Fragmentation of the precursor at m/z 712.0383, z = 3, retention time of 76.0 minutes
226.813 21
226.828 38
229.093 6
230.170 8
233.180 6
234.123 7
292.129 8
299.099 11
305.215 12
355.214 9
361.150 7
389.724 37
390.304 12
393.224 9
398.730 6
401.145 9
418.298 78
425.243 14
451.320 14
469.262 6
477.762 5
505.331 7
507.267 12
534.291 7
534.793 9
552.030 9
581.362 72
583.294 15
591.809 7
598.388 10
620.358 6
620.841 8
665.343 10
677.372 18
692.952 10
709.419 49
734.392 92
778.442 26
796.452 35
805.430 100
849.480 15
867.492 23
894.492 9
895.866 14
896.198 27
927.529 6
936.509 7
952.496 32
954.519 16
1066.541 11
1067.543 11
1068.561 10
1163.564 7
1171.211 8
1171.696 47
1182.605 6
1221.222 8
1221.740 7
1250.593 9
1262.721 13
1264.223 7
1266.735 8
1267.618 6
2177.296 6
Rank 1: [TMTpro]-LYQSASNNFAGGLNFAR 0.99
Modified residues: a TMTpro tag on the N-terminus | Formula: C89[13C]7H145N25[15N]2O28 | Monoisotopic mass: 2133.0928 Da | Mass error: +0.1 ppm | Bond coverage: 13 of 16 | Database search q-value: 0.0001 | Observed mass: 2133.093 Da
Fragment ions: 805.430 is y8 | 734.392 is y7 | 418.298 is b1 | 581.362 is b2 | 709.419 is b3 | 796.452 is b4 | 952.496 is y9 | 778.442 is b4-H2O | 867.492 is b5 | 677.372 is y6 | 954.519 is b6 | 849.480 is b5-H2O | 390.304 is a1 | 507.267 is y4 | 305.215 is tag ion | 1067.543 is y10 isotope | 1066.541 is y10 | 1068.561 is b7 | 1250.593 is y12-NH3 | 393.224 is y3 | 292.129 is internal-YQ | 1163.564 is y11-NH3 | 936.509 is b6-H2O | 229.093 is internal-NN | 1267.618 is y12 | 1182.605 is b8

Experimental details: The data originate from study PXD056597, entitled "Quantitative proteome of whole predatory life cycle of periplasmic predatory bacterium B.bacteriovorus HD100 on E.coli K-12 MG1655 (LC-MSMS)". Sample species: Bdellovibrio bacteriovorus HD100. Recorded for this sample: strain: HD100 and K-12 MG1655; material: cell pellet; genotype: wild type; medium: Ca/HEPES buffer. Digestion enzyme: trypsin. MS used: Orbitrap Fusion Lumos.